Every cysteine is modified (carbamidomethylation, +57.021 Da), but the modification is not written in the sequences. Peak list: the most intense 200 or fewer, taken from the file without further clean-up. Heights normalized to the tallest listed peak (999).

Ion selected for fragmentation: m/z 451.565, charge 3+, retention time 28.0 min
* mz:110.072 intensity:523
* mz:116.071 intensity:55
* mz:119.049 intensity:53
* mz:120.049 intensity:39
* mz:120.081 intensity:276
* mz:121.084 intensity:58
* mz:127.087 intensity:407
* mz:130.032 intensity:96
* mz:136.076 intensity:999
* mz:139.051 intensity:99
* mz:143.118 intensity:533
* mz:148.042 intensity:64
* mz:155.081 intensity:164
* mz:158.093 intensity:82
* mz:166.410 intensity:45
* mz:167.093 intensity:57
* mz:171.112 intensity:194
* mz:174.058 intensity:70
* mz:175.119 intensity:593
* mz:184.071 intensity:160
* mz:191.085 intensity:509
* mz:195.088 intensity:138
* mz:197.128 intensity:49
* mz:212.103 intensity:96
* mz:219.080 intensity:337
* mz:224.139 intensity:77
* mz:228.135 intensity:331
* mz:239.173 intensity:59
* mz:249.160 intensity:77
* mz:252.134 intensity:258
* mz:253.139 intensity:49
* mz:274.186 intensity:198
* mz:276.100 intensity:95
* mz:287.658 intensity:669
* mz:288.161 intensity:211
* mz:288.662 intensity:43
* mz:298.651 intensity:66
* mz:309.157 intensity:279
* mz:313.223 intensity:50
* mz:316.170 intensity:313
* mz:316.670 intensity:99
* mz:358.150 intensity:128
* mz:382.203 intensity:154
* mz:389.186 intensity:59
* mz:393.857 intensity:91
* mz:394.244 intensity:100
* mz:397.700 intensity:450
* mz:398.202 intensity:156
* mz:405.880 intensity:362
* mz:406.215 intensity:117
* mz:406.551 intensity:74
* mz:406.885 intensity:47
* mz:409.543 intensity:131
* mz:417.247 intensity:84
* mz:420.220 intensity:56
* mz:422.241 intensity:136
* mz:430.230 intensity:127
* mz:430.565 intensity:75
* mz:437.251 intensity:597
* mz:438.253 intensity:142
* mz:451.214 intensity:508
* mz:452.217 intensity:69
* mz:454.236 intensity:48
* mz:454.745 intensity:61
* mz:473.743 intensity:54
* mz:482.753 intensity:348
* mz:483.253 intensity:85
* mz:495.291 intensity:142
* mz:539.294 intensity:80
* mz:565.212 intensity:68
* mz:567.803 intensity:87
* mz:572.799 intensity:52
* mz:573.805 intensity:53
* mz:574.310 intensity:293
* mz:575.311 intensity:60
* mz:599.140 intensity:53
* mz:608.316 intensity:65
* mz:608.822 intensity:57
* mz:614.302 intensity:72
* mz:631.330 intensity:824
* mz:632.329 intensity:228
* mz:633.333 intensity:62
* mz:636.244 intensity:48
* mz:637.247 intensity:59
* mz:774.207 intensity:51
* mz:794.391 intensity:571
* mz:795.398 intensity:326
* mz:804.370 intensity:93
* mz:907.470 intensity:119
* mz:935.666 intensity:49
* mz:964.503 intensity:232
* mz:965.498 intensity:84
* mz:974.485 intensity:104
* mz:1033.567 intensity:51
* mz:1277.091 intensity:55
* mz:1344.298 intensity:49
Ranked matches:
1. M(+15.99)AGLGLYGHYVR 0.99
Elemental formula: C61H93N17O16S
Calculated monoisotopic mass: 1351.6707 Da
Intensity explained: 69%
Cleavages seen: 10 of 11
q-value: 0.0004
Precursor neutral mass: 1351.673 Da
Annotated peaks: imm. Y 136.076 | y5 631.330 | y4^2 287.658 | y3 437.251 | y1 175.119 | y6 794.391 | GL-CO internal 143.118 | imm. H 110.072 | a2 191.085 | y6^2 397.700 | y8^2 482.753 | b2 219.080 | GLG internal 228.135 | y6 13C 795.398 | y5^2 316.170 | y4 574.310 | y8 964.503 | y5 13C 632.329 | y4^2 13C 288.161 | y2 274.186 | GL internal 171.112 | b2-CH4SO 155.081 | y6^2 13C 398.202 | b6-CH4SO 495.291 | y3 13C 438.253 | GH internal 195.088 | YGH internal 358.150 | precursor-CH4SO^3 430.230 | y7 907.470 | y5^2 13C 316.670 | b3-CH4SO 212.103 | b3 276.100 | y10^2 567.803 | y8^2 13C 483.253 | y8 13C 965.498 | y1-NH3 158.093 | y9^2 539.294 | precursor-CH4SO^3 13C 430.565 | y5-NH3 614.302 | y5 13C2 633.333 | y4 13C 575.311 | b4 389.186 | GH-CO internal 167.093 | y3-NH3 420.220 | y7^2 454.236 | y4^2 13C2 288.662 | a1 120.049

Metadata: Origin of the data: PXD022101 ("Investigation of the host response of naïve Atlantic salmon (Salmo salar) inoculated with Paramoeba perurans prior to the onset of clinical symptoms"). The analysed material came from Salmo salar. Sample conditions: material: blood serum. Enzyme: trypsin. The mass spectrometer used was Q Exactive, with HCD as the fragmentation method.